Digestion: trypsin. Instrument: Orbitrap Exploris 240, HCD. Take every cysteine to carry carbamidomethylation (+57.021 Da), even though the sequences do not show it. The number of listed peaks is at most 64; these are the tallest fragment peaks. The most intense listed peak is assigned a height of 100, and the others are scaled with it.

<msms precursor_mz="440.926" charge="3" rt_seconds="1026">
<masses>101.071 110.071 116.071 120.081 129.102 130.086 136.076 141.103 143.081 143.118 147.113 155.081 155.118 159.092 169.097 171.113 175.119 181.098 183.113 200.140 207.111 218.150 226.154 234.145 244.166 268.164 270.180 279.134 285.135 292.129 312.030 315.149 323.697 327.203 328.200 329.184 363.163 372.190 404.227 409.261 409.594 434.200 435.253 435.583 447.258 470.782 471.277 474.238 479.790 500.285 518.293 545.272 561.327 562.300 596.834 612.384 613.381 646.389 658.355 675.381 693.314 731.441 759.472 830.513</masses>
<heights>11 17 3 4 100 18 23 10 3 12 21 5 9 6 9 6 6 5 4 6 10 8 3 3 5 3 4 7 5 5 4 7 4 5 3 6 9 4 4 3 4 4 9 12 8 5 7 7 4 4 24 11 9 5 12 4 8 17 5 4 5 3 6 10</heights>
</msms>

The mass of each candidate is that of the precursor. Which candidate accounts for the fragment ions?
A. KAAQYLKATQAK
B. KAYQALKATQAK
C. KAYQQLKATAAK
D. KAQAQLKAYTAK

Answer: B

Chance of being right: 99%
Peak assignments: 101.071 = immonium Q, 129.102 = y1-H2O, 130.086 = y1-NH3, 136.076 = immonium Y, 147.113 = y1, 183.113 = b2-NH3, 200.140 = b2, 218.150 = y2, 292.129 = internal YQ, 323.697 = y6²⁺, 328.200 = y3-H2O, 329.184 = y3-NH3, 372.190 = internal ATQA, 435.253 = p-NH3³⁺, 447.258 = y4, 470.782 = y9-H2O²⁺, 471.277 = y9-NH3²⁺, 474.238 = b4-NH3, 479.790 = y9²⁺, 500.285 = y5-H2O, 518.293 = y5, 545.272 = b5-NH3, 561.327 = y10²⁺, 562.300 = b5, 596.834 = y11²⁺, 646.389 = y6, 658.355 = b6-NH3, 675.381 = b6, 759.472 = y7, 830.513 = y8